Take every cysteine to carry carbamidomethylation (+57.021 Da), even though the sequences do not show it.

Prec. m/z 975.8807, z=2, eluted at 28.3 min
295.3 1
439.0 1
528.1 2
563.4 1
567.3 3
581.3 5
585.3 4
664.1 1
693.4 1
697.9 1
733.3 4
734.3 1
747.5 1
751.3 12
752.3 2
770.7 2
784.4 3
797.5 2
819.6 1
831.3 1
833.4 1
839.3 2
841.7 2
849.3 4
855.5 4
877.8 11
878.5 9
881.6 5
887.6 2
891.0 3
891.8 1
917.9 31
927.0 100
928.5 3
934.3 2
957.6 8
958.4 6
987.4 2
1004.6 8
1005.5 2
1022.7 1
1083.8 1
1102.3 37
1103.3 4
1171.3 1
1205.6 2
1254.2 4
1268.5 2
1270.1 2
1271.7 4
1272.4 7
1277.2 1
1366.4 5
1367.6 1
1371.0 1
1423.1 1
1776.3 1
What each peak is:
* 581.3 = y5
* 1102.3 = y9
* 1366.4 = y11 +PS[+79.9663]
* 784.4 = y14 2+ +GSG
* 855.5 = y16 2+ +AA
* 585.3 = b8
* 849.3 = b10 +PS[+79.9663]
* 1004.6 = y9-H3PO4
* 1171.3 = y10-H3PO4
* 1268.5 = y11-H3PO4
* 770.7 = y15-H3PO4 2+
* 877.8 = y18-H3PO4 2+
* 567.3 = b8-H2O
* 751.3 = b10-H3PO4
* 831.3 = b10-H2O
* 1272.4 = b14-H3PO4
* 927.0 = precursor-H3PO4 2+
* 752.3 = b10-H3PO4 isotope
* 1005.5 = y9-H3PO4 isotope
* 1103.3 = y9 isotope
Proposed peptide: VAAAAGSGPS[+79.9663]PPCS[+79.9663]PGHDR
Assignment confidence: 99%
Other possibilities: none
Modifications: phosphorylation on S10 and phosphorylation on S14
Molecular formula: C73H117N25O32P2S
Explained intensity: 66%
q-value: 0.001
Protein match: Phosphatidylinositol 4-kinase type 2-alpha (Pi4k2a, Q2TBE6)
Organism: Mus musculus
Order taken from the database: V1-A3, G6-G8, P9-S10, P11-S14, P15-R19

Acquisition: The sample analysed here came from Mus musculus. Digested with trypsin. The instrument in this experiment was LTQ Orbitrap; ions were fragmented by CID. Fragment masses are of low resolution, good to about 0.5 m/z.